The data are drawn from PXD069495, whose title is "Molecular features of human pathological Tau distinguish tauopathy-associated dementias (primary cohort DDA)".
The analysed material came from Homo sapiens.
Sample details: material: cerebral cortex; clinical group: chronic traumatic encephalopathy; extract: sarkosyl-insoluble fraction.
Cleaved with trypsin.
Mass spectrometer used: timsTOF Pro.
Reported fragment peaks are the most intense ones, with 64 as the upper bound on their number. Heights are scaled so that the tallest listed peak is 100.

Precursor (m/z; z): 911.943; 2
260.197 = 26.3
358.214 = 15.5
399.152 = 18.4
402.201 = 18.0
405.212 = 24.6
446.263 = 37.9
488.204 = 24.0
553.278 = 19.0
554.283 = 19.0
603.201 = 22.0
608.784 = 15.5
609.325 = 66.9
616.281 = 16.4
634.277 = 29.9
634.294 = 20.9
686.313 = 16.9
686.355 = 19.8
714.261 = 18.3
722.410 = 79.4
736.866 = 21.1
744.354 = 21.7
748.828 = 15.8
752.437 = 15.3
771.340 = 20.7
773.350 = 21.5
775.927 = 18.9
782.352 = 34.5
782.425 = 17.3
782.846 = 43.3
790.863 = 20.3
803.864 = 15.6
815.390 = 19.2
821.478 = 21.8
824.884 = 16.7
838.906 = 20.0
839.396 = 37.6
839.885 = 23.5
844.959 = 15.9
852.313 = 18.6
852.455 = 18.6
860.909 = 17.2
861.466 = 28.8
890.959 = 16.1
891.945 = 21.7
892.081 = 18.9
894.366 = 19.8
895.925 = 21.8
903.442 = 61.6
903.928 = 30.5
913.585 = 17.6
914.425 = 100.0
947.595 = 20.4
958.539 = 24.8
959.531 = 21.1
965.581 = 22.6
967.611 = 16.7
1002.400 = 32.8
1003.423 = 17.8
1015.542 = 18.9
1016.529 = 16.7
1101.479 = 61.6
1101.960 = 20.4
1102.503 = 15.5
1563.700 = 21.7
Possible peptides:
- DKFNEC[Propionamide]GHVLYADIK (almost certain, 99%)
Modifications: propionamide on C6
Monoisotopic mass: 1821.8720 Da
Intensity explained: 33%
Bond coverage: 7 of 14
From protein: Heterogeneous nuclear ribonucleoprotein M (HNRNPM, P52272)
Position in protein: 671-685
Protein's organism: Homo sapiens
Measured neutral mass: 1821.871 Da
Residues whose order the peaks leave open: D1-E5, C6-G7, A12-D13, I14-K15
What each peak is:
* 260.197 = y2
* 446.263 = y4
* 609.325 = y5
* 616.281 = b5-H2O
* 634.277 = b5
* 722.410 = y6
* 773.350 = b13-H2O^2
* 782.352 = b13^2
* 821.478 = y7
* 903.442 = precursor-NH3^2
* 958.539 = y8
* 1002.400 = b8
* 1101.479 = b9
* 1563.700 = b13